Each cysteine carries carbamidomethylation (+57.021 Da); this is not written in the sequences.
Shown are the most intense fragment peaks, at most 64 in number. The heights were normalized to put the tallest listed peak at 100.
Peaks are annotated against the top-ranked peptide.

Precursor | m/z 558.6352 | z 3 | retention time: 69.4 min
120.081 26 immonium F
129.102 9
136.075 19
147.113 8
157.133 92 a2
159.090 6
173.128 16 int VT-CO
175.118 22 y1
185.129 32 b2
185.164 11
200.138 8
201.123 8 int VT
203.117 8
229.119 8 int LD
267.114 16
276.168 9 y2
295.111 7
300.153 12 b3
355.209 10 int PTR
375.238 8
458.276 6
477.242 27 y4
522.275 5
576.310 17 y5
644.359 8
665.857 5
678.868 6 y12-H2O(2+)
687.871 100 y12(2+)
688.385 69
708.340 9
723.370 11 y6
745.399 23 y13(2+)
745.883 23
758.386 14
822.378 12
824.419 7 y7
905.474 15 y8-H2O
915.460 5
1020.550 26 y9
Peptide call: ALDPTRPVTFVSNTR
P(correct): 99%
Modified residues: none
Formula: C73H120N22O23
Calculated mass: 1672.8897 Da
Error: -3.5 ppm
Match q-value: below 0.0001
Observed mass: 1672.884 Da
Residues the ladder does not order: A1-L2, P4-R6, P7-V8, S12-N13

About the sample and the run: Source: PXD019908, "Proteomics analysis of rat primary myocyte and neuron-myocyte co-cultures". The sample was taken from Rattus norvegicus. Proteins were digested with trypsin. The data come from Q Exactive.